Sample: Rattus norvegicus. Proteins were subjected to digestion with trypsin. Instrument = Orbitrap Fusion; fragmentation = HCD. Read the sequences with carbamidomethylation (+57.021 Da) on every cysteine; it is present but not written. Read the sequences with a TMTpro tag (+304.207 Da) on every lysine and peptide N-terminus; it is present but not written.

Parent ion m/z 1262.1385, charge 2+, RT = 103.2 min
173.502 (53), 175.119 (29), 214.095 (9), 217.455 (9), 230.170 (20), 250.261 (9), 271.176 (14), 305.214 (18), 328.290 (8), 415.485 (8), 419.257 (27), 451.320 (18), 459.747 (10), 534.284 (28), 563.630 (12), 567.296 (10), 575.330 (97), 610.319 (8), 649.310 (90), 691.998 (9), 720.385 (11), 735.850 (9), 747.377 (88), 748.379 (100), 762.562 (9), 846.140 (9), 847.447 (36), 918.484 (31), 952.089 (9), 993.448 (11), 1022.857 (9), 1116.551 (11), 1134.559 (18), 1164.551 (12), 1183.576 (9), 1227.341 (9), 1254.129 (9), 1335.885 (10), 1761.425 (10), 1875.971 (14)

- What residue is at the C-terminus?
  R, that is, arginine.

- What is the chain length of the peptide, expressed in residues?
  Length: 20 residues.

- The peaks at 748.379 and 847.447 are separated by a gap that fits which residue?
  Gap 99.068: valine (V), residue mass 99.068.

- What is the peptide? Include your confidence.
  {"NDDVVASELLAVMDGDWTLR": "firm"}

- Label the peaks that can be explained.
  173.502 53 ?
175.119 29 y1
214.095 9 ?
217.455 9 ?
230.170 20 ?
250.261 9 ?
271.176 14 y2-NH3
305.214 18 cleaved tag
328.290 8 ?
415.485 8 ?
419.257 27 b1
451.320 18 ?
459.747 10 ?
534.284 28 b2
563.630 12 ?
567.296 10 ?
575.330 97 y4
610.319 8 ?
649.310 90 b3
691.998 9 ?
720.385 11 a4
735.850 9 ?
747.377 88 y6
748.379 100 b4
762.562 9 ?
846.140 9 ?
847.447 36 b5
918.484 31 b6
952.089 9 ?
993.448 11 y8
1022.857 9 ?
1116.551 11 b8-H2O
1134.559 18 b8
1164.551 12 ?
1183.576 9 ?
1227.341 9 ?
1254.129 9 ?
1335.885 10 ?
1761.425 10 ?
1875.971 14 ?

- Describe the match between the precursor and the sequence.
  Since the calculated m/z is 1262.1396, the error works out to -0.9 ppm.

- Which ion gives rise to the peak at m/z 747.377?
  m/z 747.377 = y6; the last 6 residues (GDWTLR), charge 1+.